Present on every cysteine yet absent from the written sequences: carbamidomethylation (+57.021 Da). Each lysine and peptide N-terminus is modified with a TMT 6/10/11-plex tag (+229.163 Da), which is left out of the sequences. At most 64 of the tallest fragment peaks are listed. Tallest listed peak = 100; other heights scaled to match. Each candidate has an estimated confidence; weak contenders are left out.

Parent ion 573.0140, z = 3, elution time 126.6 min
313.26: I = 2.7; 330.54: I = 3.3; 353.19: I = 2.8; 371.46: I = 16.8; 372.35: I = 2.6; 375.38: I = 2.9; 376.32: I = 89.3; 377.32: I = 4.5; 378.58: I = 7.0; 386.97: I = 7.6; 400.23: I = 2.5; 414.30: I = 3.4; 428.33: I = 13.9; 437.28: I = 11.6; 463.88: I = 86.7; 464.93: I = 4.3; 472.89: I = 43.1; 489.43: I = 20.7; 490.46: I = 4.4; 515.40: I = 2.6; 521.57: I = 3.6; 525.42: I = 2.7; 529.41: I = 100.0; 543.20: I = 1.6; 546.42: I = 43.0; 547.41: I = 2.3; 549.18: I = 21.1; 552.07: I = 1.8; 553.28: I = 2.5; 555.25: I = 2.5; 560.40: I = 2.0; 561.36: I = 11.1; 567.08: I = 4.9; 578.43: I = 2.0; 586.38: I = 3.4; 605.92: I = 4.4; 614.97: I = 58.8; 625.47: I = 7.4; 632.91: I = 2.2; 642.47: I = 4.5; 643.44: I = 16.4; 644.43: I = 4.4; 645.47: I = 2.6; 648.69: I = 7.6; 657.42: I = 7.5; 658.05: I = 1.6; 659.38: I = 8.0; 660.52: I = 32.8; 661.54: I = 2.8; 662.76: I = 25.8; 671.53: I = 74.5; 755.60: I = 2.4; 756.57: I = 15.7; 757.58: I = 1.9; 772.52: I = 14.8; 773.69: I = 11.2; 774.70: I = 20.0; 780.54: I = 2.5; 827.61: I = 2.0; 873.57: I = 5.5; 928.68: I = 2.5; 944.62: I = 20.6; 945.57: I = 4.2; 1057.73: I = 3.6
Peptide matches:
* SDQVITAINGIK | 99%
Formula: C70[13C]8H135N17[15N]2O23 | Error: +0.8 ppm | Backbone bonds with an ion: 9 of 11 | Protein: Polyribonucleotide nucleotidyltransferase 1, mitochondrial (PNPT1, Q8TCS8) | Protein positions: 408-419 | Protein's organism: Homo sapiens | Precursor neutral mass: 1716.020 Da | Order not fixed by the main ion series: S1-Q3
Labelled peaks: 376.32 [y_1]; 377.32 [y_1 isotope]; 428.33 [b_6-H2O++]; 437.28 [b_6++]; 463.88 [b_7-H2O++]; 472.89 [b_7++]; 489.43 [y_2]; 490.46 [y_2 isotope]; 529.41 [b_8++]; 546.42 [y_3]; 547.41 [y_3 isotope]; 560.40 [b_3]; 586.38 [b_9++]; 605.92 [b_10-H2O++]; 614.97 [b_10++]; 643.44 [y_10++ or y_4-NH3]; 659.38 [b_4]; 660.52 [y_4]; 661.54 [y_4 isotope]; 671.53 [b_11++]; 756.57 [y_5-NH3]; 757.58 [y_5-NH3 isotope]; 772.52 [b_5]; 827.61 [y_6-NH3]; 873.57 [b_6]; 928.68 [y_7-NH3]; 944.62 [b_7]; 1057.73 [b_8]

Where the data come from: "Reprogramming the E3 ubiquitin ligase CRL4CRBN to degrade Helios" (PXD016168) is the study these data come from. Derived from Homo sapiens. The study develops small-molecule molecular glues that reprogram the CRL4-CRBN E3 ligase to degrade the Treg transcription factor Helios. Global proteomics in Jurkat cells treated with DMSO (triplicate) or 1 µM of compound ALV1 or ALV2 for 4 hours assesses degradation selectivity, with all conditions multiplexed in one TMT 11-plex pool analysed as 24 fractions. Sample details: run type: fraction series; strain: Jurkat; material: cells; health: T-cell acute lymphoblastic leukemia cell line; time: 4 hours; tmt channels: vehicle (DMSO) x3, ALV1 1 µM, ALV2 1 µM; fraction: 14. Protein cleavage by trypsin. The peptide ions were fragmented by CID; the mass spectrometer was Orbitrap Fusion Lumos. Expect fragment mass errors of up to 0.5 m/z.